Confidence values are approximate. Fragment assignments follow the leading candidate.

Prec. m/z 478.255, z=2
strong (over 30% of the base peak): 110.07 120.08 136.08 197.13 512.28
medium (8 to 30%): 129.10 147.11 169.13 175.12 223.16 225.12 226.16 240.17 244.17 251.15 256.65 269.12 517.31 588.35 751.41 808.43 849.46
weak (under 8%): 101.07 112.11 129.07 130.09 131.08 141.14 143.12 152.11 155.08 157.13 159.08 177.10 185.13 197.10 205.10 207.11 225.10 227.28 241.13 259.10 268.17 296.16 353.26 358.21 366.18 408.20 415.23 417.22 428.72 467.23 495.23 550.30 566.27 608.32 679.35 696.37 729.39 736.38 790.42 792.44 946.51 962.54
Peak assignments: 101.07 = imm(Q) | 120.08 = imm(F) | 136.08 = imm(Y) | 175.12 = y1 | 177.10 = a2 | 205.10 = b2 | 517.31 = y4 | 588.35 = y5 | 751.41 = y6 | 790.42 = y7-H2O | 808.43 = y7
Likeliest peptide: FGYATQLR (prob. 0.99)
Elemental formula: C44H66N12O12
Bond coverage: 5 of 7
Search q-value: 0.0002
Order not shown by the fragments: T5-L7

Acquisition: Digestion of the proteins employed trypsin. Tandem mass spectra were obtained by HCD.